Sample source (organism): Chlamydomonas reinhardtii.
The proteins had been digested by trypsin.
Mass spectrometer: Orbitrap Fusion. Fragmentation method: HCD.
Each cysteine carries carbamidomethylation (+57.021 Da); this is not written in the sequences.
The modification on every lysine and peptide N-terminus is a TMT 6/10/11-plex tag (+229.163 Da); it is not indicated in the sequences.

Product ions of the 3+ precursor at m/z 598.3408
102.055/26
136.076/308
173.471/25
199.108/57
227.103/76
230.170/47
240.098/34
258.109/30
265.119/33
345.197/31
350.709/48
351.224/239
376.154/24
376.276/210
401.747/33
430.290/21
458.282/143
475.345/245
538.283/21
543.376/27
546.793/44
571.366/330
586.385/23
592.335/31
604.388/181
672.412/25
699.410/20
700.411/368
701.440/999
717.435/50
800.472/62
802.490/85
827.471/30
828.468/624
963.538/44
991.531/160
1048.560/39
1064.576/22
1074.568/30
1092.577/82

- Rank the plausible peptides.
  DLIEQYTPEVK
Match confidence: confident, 99%

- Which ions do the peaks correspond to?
  immonium E 102.055, immonium Y 136.076, int(TP) 199.108, int(PE) 227.103, tag ion 230.170, int(EQ-H2O) 240.098, int(EQ) 258.109, int(YT) 265.119, b1 345.197, y4++ 351.224, y1 376.276, y5++ 401.747, a2 430.290, b2 458.282, y2 475.345, a3 543.376, b3 571.366, precursor-H2O+++ 592.335, y3 604.388, a4 672.412, b4 700.411, y4 701.440, a5 800.472, y5 802.490, b5 828.468, a6 963.538, b6 991.531, b7-H2O 1074.568, b7 1092.577

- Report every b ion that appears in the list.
  b1, b2, b3, b4, b5, b6 and b7.

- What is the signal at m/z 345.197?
  mz=345.197; ion=b1; description=the first residue (D), charge 1+

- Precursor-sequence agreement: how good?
  Since the calculated m/z is 598.3414, the error works out to -1.0 ppm.